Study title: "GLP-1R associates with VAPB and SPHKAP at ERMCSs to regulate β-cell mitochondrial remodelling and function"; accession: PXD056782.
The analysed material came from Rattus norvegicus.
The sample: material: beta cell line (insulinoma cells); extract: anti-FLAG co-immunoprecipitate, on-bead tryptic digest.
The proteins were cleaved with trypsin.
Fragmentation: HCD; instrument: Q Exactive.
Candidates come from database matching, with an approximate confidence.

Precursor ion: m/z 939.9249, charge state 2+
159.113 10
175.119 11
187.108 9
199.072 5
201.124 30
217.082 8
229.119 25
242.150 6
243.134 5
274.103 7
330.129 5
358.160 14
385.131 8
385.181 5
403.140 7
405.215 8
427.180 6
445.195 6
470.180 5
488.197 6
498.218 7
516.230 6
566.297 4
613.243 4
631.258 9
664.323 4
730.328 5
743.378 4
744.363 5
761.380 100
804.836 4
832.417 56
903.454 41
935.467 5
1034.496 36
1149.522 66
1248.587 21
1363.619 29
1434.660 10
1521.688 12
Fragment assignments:
175.12 → y1 +R
664.32 → y6
761.38 → y7 +P
832.42 → y8 +A
903.45 → y9 +A
1034.50 → y10 +M
1149.52 → y11 +D
1248.59 → y12 +V
1363.62 → y13 +D
1434.66 → y14 +A
1521.69 → y15 +S
229.12 → b2 +DL
358.16 → b3 +E
445.20 → b4 +S
516.23 → b5 +A
631.26 → b6 +D
730.33 → b7 +V
427.18 → b4-H2O
498.22 → b5-H2O
613.24 → b6-H2O
201.12 → a2
159.11 → internal-SV-CO
187.11 → internal-SV
199.07 → internal-ES-H2O
217.08 → internal-ES
243.13 → internal-LE
274.10 → internal-SAD
330.13 → internal-DVD
Proposed peptides: {"DLESADVDMAAPSSSVER": 0.99}
Molecular formula: C75H123N21O33S; Monoisotopic mass: 1877.8313 Da; Error: +2.1 ppm; Matched intensity: 89%; Species: Rattus norvegicus; Order not fixed by the main ion series: D1-L2, S13-E17